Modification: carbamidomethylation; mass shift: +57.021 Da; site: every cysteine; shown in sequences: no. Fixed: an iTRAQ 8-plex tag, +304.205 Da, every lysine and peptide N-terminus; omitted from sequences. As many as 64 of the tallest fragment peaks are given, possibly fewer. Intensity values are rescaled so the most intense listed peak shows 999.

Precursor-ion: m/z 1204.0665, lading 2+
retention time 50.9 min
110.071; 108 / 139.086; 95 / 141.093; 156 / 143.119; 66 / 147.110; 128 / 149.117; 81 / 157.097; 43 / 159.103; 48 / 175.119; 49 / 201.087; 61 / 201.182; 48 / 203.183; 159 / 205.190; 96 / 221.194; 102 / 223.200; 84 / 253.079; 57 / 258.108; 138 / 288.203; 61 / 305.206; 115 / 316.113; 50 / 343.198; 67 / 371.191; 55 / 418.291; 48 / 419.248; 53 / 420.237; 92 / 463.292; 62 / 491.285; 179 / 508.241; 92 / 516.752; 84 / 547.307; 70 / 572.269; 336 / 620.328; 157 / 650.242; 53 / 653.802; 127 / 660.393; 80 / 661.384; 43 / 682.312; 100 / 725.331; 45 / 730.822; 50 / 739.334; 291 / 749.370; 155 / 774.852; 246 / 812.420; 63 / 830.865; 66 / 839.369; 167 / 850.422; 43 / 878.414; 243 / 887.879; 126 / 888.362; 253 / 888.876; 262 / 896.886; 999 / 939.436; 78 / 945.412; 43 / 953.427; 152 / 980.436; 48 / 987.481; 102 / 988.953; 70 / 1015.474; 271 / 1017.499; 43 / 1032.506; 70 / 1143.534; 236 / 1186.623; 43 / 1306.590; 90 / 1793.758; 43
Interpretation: WEEEHQYGNAEDIAEGII (prob. 99%)
Precursor error: -4.1 ppm
Explained intensity: 57%
Source protein: Uncharacterized protein (C7M84_022289, A0A3R7MS62)
Taxon: Penaeus vannamei
Neutral mass: 2406.118 Da
Peak labels: 110.071 immonium H, 201.087 int AE, 258.108 int AEG, 316.113 int AED, 371.191 int IAEG, 463.292 a1, 491.285 b1, 620.328 b2, 730.822 b9-NH3(2+), 739.334 b9(2+), 749.370 b3, 774.852 b10(2+), 830.865 b11-NH3(2+), 839.369 b11(2+), 850.422 a4, 878.414 b4, 887.879 b12-H2O(2+), 888.362 b12-NH3(2+), 896.886 b12(2+), 953.427 b13(2+), 980.436 b14-NH3(2+), 987.481 a5, 988.953 b14(2+), 1015.474 b5, 1143.534 b6, 1306.590 b7

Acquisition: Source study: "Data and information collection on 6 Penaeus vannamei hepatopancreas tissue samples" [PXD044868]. Taxonomy: Penaeus vannamei. Recorded for this sample: material: hepatopancreas; treatment: white spot syndrome virus infection; time: 12 h post infection. Cleavage enzyme: trypsin. Instrument | Q Exactive HF.